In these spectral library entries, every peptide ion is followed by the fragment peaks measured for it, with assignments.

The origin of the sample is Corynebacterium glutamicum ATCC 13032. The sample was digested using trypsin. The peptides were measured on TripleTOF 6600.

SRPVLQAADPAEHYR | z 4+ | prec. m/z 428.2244
- 101.073 = 25 [imm Q]
- 110.071 = 12 [imm H]
- 115.088 = 8
- 128.106 = 10
- 129.104 = 12
- 141.090 = 13
- 147.113 = 5
- 155.088 = 13
- 157.125 = 12
- 158.095 = 13 [y1-NH3]
- 169.113 = 14
- 173.130 = 100
- 175.120 = 28 [y1]
- 183.096 = 9
- 187.079 = 5
- 201.125 = 19
- 209.112 = 6
- 227.114 = 32 [b2-NH3]
- 229.132 = 6
- 244.138 = 11 [b2]
- 246.158 = 16
- 258.132 = 6 [y6 3+]
- 271.141 = 7 [int QAA]
- 284.157 = 6
- 294.138 = 6 [y4-NH3 2+]
- 313.165 = 5
- 322.154 = 4
- 331.186 = 6
- 338.177 = 13 [y2]
- 341.235 = 10
- 356.835 = 21
- 366.187 = 9
- 368.149 = 8
- 369.265 = 11
- 370.147 = 4
- 375.203 = 7
- 383.218 = 11
- 392.829 = 6
- 407.221 = 7
- 412.267 = 41 [a4]
- 412.275 = 6
- 435.191 = 8 [y7-H2O 2+]
- 440.261 = 41 [b4]
- 440.336 = 16
- 452.266 = 5
- 458.227 = 5
- 468.331 = 18
- 475.242 = 22 [y3]
- 504.249 = 11
- 525.352 = 26
- 533.216 = 8
- 536.292 = 9
- 539.295 = 4
- 540.247 = 5
- 541.267 = 6
- 553.325 = 47
- 553.427 = 10
- 565.281 = 4
- 570.378 = 7
- 581.407 = 16
- 604.282 = 21 [y4]
- 615.275 = 10
- 624.355 = 5
- 624.457 = 6
- 632.300 = 12
- 638.316 = 8
- 652.402 = 10
- 653.414 = 13 [a6]
- 668.300 = 6
- 675.326 = 24 [y5]
- 681.400 = 4 [b6]
- 703.333 = 11
- 712.344 = 3
- 722.399 = 6
- 724.448 = 3 [a7]
- 726.406 = 3
- 739.438 = 12
- 752.431 = 6 [b7]
- 755.373 = 3
- 772.375 = 45 [y6]
- 772.381 = 16
- 808.451 = 3
- 809.422 = 2
- 816.421 = 4
- 824.461 = 4
- 826.449 = 7
- 834.461 = 4
- 848.436 = 3
- 852.482 = 4
- 865.451 = 6
- 883.481 = 45
- 887.410 = 5 [y7]
- 923.532 = 1
- 958.456 = 2 [y8]
- 983.600 = 1
Chance of being right: 99%

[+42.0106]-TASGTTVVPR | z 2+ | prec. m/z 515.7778
- 112.087 = 4 [imm R-NH3]
- 113.073 = 4
- 129.103 = 6
- 130.082 = 4
- 136.067 = 4
- 140.085 = 6
- 141.075 = 5
- 144.068 = 4 [b1]
- 153.067 = 9
- 158.094 = 5 [y1-NH3]
- 159.078 = 4
- 169.101 = 4
- 171.109 = 4
- 175.120 = 17 [y1]
- 176.120 = 5
- 185.094 = 4
- 197.092 = 22 [b2-H2O]
- 202.117 = 4
- 212.132 = 8
- 214.128 = 4
- 215.113 = 8
- 224.101 = 4
- 242.114 = 4
- 243.096 = 4
- 255.146 = 22 [y2-NH3]
- 272.176 = 18 [y2]
- 284.144 = 6
- 287.847 = 15
- 298.149 = 4
- 307.145 = 3
- 311.146 = 3
- 313.162 = 3
- 330.143 = 3
- 341.175 = 8
- 347.815 = 100
- 354.202 = 7
- 359.181 = 5
- 365.827 = 22
- 371.243 = 22 [y3]
- 375.800 = 3
- 410.199 = 5
- 416.235 = 3
- 456.801 = 9
- 470.307 = 16 [y4]
- 475.272 = 5
- 481.243 = 3
- 508.262 = 2
- 525.221 = 2
- 553.349 = 4 [y5-H2O]
- 571.350 = 16 [y5]
- 574.296 = 2
- 597.326 = 2
- 604.390 = 2
- 610.368 = 3
- 654.405 = 4 [y6-H2O]
- 672.401 = 7 [y6]
- 693.405 = 2
- 711.412 = 4 [y7-H2O]
- 729.426 = 19 [y7]
- 754.412 = 2
- 760.456 = 3
- 772.433 = 2
- 780.440 = 2
- 787.462 = 1
- 798.431 = 6 [y8-H2O]
- 812.494 = 1
- 816.461 = 14 [y8]
- 826.455 = 2
- 831.503 = 4
- 850.437 = 1
- 869.478 = 2 [y9-H2O]
- 887.473 = 4
- 904.460 = 1
- 948.562 = 3
- 958.543 = 3
- 998.325 = 3
Chance of being right: 99%